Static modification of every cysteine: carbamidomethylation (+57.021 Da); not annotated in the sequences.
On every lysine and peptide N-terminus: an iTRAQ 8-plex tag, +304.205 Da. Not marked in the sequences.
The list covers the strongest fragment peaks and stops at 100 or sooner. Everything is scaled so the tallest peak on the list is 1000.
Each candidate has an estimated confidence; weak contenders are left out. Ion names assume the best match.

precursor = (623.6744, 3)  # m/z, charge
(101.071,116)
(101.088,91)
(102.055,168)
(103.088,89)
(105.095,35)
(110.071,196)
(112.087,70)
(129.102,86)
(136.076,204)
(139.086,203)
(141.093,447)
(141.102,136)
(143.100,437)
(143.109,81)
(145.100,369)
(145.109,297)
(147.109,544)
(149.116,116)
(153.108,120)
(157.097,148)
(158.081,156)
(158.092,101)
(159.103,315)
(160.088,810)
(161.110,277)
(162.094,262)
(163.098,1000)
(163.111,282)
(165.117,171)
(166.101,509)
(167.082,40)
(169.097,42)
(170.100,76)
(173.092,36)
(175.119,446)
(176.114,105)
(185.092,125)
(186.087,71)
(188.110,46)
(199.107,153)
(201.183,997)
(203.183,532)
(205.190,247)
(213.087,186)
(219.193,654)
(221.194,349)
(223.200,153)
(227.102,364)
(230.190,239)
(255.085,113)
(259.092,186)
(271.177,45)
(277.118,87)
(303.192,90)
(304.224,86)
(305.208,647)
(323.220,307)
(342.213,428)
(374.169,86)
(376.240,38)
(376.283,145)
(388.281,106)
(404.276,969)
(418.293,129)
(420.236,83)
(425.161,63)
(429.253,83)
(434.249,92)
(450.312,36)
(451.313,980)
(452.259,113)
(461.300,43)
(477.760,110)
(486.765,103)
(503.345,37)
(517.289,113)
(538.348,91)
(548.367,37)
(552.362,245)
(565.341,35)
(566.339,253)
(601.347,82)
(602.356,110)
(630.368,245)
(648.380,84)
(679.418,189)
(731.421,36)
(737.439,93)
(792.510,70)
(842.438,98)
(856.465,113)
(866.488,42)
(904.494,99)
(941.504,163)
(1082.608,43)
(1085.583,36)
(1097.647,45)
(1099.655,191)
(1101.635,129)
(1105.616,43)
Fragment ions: 101.07 (imm(Q)) | 102.06 (imm(E)) | 305.21 (intact tag) | 376.28 (a1) | 404.28 (b1) | 451.31 (y1) | 552.36 (y2) | 630.37 (b3) | 737.44 (y4) | 856.47 (b5) | 866.49 (y5)
Top hit: VPEPEFEGQTK
Probability: 0.90
Modifications: only the fixed ones
Molecular formula: C70[13C]14H133N19[15N]2O26
Calculated mass: 1868.0141 Da
Explained intensity: 18%
Backbone bonds with an ion: 7 of 10
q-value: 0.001
Protein's organism: Microcystis aeruginosa
Observed mass: 1868.001 Da
Order not shown by the fragments: P2-E3, P4-E5, G8-Q9

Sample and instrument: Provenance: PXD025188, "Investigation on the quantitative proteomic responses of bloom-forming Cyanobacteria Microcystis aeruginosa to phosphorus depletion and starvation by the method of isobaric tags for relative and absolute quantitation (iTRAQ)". The sample was taken from Microcystis aeruginosa. Experimental condition: strain: FACHB-905; material: cells; medium: BG-11 with varied phosphorus; time: 7 days; mixed conditions: phosphorus 5.4 mg/L (2 replicates), 0.054 mg/L (3 replicates), 0 mg/L (3 replicates); fraction: SCX fraction 10. The sample was digested using trypsin. The instrument was Q Exactive HF, and the fragmentation method was HCD.